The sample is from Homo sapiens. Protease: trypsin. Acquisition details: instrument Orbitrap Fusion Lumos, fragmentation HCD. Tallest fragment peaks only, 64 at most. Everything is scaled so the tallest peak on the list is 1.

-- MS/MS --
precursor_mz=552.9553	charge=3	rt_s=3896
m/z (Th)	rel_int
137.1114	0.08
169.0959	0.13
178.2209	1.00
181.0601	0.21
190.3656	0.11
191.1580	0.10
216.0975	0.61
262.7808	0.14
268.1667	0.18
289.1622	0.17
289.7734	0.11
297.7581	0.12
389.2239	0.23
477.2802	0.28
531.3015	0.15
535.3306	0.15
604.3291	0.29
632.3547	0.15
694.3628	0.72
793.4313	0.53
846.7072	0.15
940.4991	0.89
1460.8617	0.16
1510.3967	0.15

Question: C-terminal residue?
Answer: Arginine, symbol R.

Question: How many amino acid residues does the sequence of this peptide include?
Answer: 14 residues in total.

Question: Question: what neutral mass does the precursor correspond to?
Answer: Computed: 1655.844 Da. Method: (m/z − 1.00728) × 3.

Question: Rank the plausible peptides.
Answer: SQFSPAVFVYK(+114.04)GGR, probability 0.99

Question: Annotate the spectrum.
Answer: y_7 at 940.4991; y_5 at 694.3628; b_2 at 216.0975; y_6 at 793.4313; y_10²⁺ at 604.3291; int(PAV) at 268.1667; y_3 at 289.1622; y_4 at 531.3015; int(PA) at 169.0959